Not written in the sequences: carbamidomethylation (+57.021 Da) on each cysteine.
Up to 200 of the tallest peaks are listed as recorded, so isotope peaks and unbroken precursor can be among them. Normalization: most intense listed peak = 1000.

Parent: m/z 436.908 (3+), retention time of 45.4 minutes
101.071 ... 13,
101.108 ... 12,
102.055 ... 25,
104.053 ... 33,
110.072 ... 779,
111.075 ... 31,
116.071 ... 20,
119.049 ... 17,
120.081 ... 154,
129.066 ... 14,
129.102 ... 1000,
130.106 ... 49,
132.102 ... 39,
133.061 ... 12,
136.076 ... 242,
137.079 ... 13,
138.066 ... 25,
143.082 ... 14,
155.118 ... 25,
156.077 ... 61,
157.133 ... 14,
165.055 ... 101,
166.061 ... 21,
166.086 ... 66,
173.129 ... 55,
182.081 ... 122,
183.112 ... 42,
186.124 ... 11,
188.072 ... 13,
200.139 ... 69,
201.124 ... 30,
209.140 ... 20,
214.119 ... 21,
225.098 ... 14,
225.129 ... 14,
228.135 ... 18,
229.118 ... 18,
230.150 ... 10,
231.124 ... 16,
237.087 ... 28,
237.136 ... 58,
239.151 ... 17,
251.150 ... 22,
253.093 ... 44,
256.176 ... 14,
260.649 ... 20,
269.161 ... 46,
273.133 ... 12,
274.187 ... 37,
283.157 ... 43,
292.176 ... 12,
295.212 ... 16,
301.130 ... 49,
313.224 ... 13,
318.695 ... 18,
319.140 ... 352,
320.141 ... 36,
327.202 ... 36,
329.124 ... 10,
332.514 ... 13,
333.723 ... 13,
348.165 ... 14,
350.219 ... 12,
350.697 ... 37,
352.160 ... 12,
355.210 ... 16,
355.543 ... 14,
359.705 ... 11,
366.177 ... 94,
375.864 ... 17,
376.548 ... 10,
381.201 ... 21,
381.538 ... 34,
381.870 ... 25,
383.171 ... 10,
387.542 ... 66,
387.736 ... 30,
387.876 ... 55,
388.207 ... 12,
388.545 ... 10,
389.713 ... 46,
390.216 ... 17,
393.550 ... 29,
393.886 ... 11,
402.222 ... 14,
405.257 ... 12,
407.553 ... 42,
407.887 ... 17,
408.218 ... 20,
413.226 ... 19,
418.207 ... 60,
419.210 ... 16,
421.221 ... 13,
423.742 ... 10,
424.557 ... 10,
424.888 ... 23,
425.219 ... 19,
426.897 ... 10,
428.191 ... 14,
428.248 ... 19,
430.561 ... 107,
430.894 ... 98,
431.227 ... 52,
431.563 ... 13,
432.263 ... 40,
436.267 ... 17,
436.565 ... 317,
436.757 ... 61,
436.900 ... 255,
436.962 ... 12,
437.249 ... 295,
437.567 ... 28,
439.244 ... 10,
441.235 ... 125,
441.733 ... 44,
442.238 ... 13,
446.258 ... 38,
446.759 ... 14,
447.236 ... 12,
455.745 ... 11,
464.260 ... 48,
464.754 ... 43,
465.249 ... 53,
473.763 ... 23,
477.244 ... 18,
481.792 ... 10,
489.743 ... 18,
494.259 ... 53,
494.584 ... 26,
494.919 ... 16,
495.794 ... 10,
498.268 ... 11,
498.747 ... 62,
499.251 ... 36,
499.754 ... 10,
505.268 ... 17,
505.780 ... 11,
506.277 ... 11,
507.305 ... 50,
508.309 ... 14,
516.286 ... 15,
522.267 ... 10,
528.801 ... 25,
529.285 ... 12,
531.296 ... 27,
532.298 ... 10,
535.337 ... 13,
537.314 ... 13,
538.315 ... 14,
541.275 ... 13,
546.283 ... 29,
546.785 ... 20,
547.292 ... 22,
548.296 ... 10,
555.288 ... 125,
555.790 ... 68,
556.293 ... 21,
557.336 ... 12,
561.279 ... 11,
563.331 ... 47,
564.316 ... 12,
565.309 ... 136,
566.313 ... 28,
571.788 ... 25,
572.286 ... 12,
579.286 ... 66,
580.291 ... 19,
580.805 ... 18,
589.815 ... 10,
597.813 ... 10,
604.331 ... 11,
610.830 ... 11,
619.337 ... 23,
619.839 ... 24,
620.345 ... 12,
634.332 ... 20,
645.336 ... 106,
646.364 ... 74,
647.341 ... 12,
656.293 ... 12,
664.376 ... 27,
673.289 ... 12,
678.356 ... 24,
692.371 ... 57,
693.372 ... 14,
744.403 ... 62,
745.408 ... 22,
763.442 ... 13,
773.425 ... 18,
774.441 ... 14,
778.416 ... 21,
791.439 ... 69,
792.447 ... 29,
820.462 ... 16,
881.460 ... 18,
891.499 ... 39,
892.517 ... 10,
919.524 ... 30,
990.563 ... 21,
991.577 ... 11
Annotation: 101.108 Imm-K; 110.072 Imm-H; 111.075 Imm-H 13C; 136.076 Imm-Y; 137.079 Imm-Y 13C; 182.081 y1; 183.112 b2-NH3; 186.124 internal-VN-CO; 200.139 b2; 201.124 internal-LD-CO; 209.140 internal-HV-CO; 214.119 internal-VN; 225.098 internal-DH-CO; 228.135 internal-NI; 229.118 internal-LD; 237.136 internal-HV; 253.093 internal-DH; 283.157 b5++; 295.212 b3-H2O; 301.130 y2-H2O; 313.224 b3; 319.140 y2; 320.141 y2 13C; 327.202 internal-VNI; 350.219 internal-IVH; 352.160 internal-DHV; 366.177 internal-LDH; 381.201 b7-NH3++; 389.713 b7++; 390.216 b7++ 13C; 413.226 y10+++; 418.207 y3; 419.210 y3 13C; 428.248 b4; 441.235 y7++; 441.733 y7++ 13C; 442.238 y7++ 13C2; 446.258 b8++; 446.759 b8++ 13C; 464.260 internal-HVNI; 489.743 y8-H2O++; 495.794 b9++; 498.747 y8++; 499.251 y8++ 13C; 499.754 y8++ 13C2; 531.296 y4; 532.298 y4 13C; 537.314 a5; 546.283 y9-H2O++; 546.785 y9-H2O++ 13C; 547.292 y9-H2O++ 13C2; 555.288 y9++; 555.790 y9++ 13C; 556.293 y9++ 13C2; 564.316 b10++; 565.309 b5; 566.313 b5 13C; 610.830 y10-NH3++; 619.337 y10++; 619.839 y10++ 13C; 620.345 y10++ 13C2; 645.336 y5; 646.364 b6-H2O; 664.376 b6; 744.403 y6; 745.408 y6 13C; 778.416 b7; 881.460 y7; 891.499 b8; 990.563 b9
Peptide: AKLDHVNIVHY
Reliability: 0.99
Share of listed intensity explained: 43% | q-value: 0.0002 | Organism: Homo sapiens

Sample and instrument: The sample material stems from Homo sapiens. Conditions of this sample: material: prefrontal cortex, sarkosyl-insoluble filament extract; clinical group: FTLD-TDP type C; extract: sarkosyl-insoluble, chymotrypsin digest; fraction: 3. The digesting enzyme was chymotrypsin. Mass spectrometer Q Exactive Plus, fragmentation HCD.